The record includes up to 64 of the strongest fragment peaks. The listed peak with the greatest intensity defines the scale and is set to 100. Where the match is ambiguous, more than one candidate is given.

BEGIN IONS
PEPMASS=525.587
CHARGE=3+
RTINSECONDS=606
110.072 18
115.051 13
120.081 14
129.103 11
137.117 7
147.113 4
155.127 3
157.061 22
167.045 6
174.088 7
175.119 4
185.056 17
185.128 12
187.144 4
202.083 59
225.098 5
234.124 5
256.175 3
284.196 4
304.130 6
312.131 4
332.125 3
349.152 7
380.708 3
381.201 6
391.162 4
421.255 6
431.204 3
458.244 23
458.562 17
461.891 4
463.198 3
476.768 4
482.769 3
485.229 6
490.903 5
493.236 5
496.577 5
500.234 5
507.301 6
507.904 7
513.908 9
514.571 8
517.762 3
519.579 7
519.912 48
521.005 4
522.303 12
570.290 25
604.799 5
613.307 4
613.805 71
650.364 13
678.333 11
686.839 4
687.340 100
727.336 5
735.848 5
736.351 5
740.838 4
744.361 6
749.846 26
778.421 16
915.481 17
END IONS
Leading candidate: SNFSSHHQQTHVR(+10) (confidence 99%)
PTMs: a heavy SILAC label on R13 | Chemical formula: C59[13C]6H97N21[15N]4O21 | Share of listed intensity explained: 73% | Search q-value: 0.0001 | From protein: UDP-N-acetylglucosamine diphosphorylase (mmy, Q9Y0Z0) | Position in protein: 4-16 | Species: Drosophila melanogaster | Measured neutral mass: 1573.739 Da | Order not shown by the fragments: S5-H6
Fragment matches: 110.072: imm. H; 120.081: imm. F; 174.088: a2; 185.056: b2-NH3; 185.128: y1; 202.083: b2; 225.098: internal SH; 284.196: y2; 312.131: internal SSH; 332.125: b3-NH3; 349.152: b3; 380.708: y6-H2O++; 381.201: y6-NH3++; 421.255: y3; 458.244: y7++; 458.562: y11+++; 463.198: b8++; 496.577: y12+++; 519.579: p-H2O+++; 519.912: p-NH3+++; 522.303: y4; 570.290: y9++; 604.799: y10-H2O++; 613.805: y10++; 650.364: y5; 678.333: y11-H2O++; 687.340: y11++; 735.848: y12-NH3++; 736.351: y12-NH3++ isotope; 744.361: y12++; 778.421: y6; 915.481: y7

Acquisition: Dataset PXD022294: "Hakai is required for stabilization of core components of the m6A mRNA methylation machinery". The sample was taken from Drosophila melanogaster. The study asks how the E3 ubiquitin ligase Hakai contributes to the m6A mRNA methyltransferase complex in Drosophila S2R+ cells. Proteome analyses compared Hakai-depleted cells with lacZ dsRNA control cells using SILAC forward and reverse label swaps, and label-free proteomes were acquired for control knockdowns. Experimental condition: strain: S2R+; material: cells; silac mix: Hakai knockdown (heavy) vs lacZ control knockdown (light), forward. The digesting enzyme was trypsin. Data were collected with HCD fragmentation on Q Exactive Plus.